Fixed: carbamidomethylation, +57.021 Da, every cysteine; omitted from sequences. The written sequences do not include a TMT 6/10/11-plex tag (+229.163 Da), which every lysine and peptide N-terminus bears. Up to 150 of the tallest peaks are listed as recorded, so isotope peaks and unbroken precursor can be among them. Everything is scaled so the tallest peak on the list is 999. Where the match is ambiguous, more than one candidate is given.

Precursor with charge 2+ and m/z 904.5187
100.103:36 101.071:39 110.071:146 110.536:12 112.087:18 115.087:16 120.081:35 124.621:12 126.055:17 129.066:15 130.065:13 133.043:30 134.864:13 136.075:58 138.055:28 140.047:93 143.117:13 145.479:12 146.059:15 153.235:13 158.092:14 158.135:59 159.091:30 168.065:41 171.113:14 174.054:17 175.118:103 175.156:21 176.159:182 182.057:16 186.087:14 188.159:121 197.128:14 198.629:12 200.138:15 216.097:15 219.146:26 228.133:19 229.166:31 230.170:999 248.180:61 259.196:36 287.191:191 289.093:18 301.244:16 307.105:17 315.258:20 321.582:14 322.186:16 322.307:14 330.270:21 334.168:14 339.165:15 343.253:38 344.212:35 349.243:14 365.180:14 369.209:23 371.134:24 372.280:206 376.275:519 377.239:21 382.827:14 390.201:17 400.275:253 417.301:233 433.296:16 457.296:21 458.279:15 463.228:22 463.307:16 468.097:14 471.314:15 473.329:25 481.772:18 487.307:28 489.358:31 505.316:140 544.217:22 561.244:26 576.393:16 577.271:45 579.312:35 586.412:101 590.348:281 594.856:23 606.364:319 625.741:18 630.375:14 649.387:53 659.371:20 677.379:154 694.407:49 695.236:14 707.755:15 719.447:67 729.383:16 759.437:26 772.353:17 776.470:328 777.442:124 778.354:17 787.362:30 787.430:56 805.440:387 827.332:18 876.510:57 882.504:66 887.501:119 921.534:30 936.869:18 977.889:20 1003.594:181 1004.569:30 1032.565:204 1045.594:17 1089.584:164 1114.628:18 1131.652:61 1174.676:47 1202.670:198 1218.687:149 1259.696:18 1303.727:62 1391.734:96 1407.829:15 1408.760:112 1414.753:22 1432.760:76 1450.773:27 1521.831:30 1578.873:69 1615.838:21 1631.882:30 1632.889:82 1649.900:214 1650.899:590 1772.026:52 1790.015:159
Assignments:
* 230.170 = whole tag
* 376.275 = y1+
* 805.440 = b5+
* 776.470 = y5+
* 606.364 = y3+
* 590.348 = b3+
* 400.275 = b2+
* 372.280 = a2+
* 1032.565 = b7+
* 1202.670 = b9+
* 287.191 = b1+
* 1003.594 = y7+
* 1089.584 = b8+
* 677.379 = b4+
* 1218.687 = y9+
* 505.316 = y2+
* 777.442 = a5+
* 887.501 = y6-NH3+
* 1408.760 = y10+
* 1391.734 = y10-NH3+
* 1432.760 = b11+
* 719.447 = y4+
* 1303.727 = b10+
* 1131.652 = y8+
* 787.430 = b5-H2O+
* 649.387 = a4+
* 1174.676 = a9+
* 101.071 = imm Q
* 259.196 = a1+
* 1521.831 = y11+
* 159.091 = imm W
* 1004.569 = a7+
* 487.307 = y2-H2O+
* 759.437 = y5-NH3+
* 1414.753 = b11-H2O+
* 659.371 = b4-H2O+
* 228.133 = QV internal
* 1114.628 = y8-NH3+
* 216.097 = SQ internal
* 200.138 = QV-CO internal
* 186.087 = QG internal
* 171.113 = GI internal
* 158.092 = QG-CO internal
* 143.117 = GI-CO internal
Proposed peptides:
1) GIW[Trp->Kynurenin]SQVQGITEK | highly likely, 90%
Mods: oxidation to kynurenine on W3
Elemental formula: C75[13C]8H136N18[15N]2O24
Calculated monoisotopic mass: 1807.0245 Da
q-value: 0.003
Taxon: Nematostella vectensis
Neutral mass: 1807.023 Da

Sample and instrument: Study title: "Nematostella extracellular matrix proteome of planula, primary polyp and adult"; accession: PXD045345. Organism(s): Nematostella vectensis. Sample conditions: material: decellularized mesoglea (extracellular matrix). The protein sample was treated with trypsin for digestion. The measurements were made on Q Exactive.